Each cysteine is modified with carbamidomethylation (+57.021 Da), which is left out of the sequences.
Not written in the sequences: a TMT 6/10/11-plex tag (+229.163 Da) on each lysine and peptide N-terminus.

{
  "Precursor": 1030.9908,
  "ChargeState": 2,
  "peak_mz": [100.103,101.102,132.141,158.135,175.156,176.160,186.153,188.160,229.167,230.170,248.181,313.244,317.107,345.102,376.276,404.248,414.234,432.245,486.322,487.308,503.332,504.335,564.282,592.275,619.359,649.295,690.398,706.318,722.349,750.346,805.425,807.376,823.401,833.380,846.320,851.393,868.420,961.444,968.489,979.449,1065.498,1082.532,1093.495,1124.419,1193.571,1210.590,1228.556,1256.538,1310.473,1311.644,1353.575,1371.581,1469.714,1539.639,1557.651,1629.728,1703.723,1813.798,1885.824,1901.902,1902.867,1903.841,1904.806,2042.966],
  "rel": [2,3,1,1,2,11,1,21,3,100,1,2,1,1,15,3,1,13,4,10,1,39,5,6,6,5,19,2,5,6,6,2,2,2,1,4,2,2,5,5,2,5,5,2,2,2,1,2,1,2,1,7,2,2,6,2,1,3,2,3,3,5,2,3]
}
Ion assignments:
y1 +K 376.276
y2 +Q 504.335
y3 +D 619.359
y4 +A 690.398
y5 +D 805.425
y6 +Y 968.489
y7 +N 1082.532
y8 +Q 1210.590
y9 +T 1311.644
y11 +GT 1469.714
y12 +C 1629.728
b1 +W[Oxidation] 432.245
b2 +C 592.275
b3 +G 649.295
b4 +T 750.346
b5 +T 851.393
b6 +Q 979.449
b7 +N 1093.495
b9 +YD 1371.581
b11 +AD 1557.651
y2-H2O 486.322
y2-NH3 487.308
y7-NH3 1065.498
y8-NH3 1193.571
b5-H2O 833.380
b6-H2O 961.444
b9-H2O 1353.575
b11-H2O 1539.639
a1 404.248
a2 564.282
a4 722.349
a5 823.401
intact tag 230.170
Peptide call: W[Oxidation]CGTTQNYDADQK, strong, 90%
PTMs: oxidation on W1; Intensity explained: 77%; Protein match: Fibronectin (FN1, P02751); Position in protein: 445-457; Organism: Homo sapiens

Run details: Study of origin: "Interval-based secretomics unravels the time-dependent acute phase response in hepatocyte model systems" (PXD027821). In terms of species, the sample is from Homo sapiens. The study measures time-resolved protein secretion of the hepatocyte cell lines HepG2 and HepaRG after acute-phase stimulation with IL1b or IL6, using short serum-free collection windows over several days. It also tests ADAM and matrix metalloprotease inhibitors, such as TAPI-0, for their effect on cell surface shedding. Samples were multiplexed with TMT labels. Proteins were subjected to digestion with trypsin. Measurements were performed with Q Exactive as the instrument.